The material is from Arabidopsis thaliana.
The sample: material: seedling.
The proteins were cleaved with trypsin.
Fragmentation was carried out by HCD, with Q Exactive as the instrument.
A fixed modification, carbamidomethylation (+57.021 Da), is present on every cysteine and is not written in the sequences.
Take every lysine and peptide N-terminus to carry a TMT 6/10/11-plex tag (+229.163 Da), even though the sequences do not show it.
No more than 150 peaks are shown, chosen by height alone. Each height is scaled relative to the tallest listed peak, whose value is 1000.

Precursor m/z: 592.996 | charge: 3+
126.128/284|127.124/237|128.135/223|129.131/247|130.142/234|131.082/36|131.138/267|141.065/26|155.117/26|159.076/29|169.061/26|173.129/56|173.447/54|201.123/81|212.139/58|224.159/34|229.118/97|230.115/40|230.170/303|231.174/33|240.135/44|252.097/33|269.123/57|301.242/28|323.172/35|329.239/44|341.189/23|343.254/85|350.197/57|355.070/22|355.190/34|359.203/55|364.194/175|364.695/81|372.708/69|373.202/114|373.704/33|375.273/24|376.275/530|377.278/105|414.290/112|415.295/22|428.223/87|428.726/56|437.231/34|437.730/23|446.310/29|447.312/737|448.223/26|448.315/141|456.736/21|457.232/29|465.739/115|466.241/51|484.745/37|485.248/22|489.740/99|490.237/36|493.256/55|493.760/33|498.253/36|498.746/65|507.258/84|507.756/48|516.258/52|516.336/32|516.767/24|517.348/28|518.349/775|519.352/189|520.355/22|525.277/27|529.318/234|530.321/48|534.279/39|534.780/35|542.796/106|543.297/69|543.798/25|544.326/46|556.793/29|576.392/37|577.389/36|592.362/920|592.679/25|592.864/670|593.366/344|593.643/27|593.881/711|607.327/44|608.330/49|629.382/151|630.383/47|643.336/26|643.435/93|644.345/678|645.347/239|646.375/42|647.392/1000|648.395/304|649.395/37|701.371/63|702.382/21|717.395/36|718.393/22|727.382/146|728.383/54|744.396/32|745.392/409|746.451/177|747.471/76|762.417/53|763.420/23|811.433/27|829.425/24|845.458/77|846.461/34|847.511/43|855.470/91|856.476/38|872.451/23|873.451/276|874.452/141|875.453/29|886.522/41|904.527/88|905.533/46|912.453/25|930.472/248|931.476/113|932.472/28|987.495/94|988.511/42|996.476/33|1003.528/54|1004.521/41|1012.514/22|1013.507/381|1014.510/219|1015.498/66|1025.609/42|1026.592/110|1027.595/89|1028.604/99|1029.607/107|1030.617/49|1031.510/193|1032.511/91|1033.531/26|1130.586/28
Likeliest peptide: LADDTQGTVEAAK [99%]
Molecular formula: C70[13C]8H131N17[15N]2O27
Theoretical neutral mass: 1775.9671 Da
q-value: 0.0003
Measured neutral mass: 1775.966 Da
Fragment annotation: 376.275 is y1 | 447.312 is y2 | 224.159 is y2++ | 518.349 is y3 | 647.392 is y4 | 847.511 is y6 | 904.527 is y7 | 343.254 is b1 | 414.290 is b2 | 529.318 is b3 | 644.345 is b4 | 745.392 is b5 | 873.451 is b6 | 930.472 is b7 | 1031.510 is b8 | 1130.586 is b9 | 629.382 is y4-H2O | 886.522 is y7-H2O | 727.382 is b5-H2O | 912.453 is b7-H2O | 1013.507 is b8-H2O | 717.395 is a5 | 845.458 is a6 | 1003.528 is a8 | 131.082 is int(GT-CO) | 141.065 is int(GT-H2O) | 159.076 is int(GT) | 173.129 is int(TV-CO) | 201.123 is int(TV) | 229.118 is int(VE) | 230.115 is int(TQ) | 230.170 is cleaved tag | 126.128 is reporter | 127.124 is reporter | 128.135 is reporter | 129.131 is reporter | 130.142 is reporter | 131.138 is reporter | 231.174 is cleaved tag isotope | 377.278 is y1 isotope | 415.295 is b2 isotope | 448.315 is y2 isotope | 519.352 is y3 isotope | 520.355 is y3 2nd isotope | 530.321 is b3 isotope | 630.383 is y4-H2O isotope | 645.347 is b4 isotope | 648.395 is y4 isotope | 649.395 is y4 2nd isotope | 718.393 is a5 isotope | 728.383 is b5-H2O isotope | 846.461 is a6 isotope | 874.452 is b6 isotope | 875.453 is b6 2nd isotope | 905.533 is y7 isotope | 931.476 is b7 isotope | 932.472 is b7 2nd isotope | 1014.510 is b8-H2O isotope | 1032.511 is b8 isotope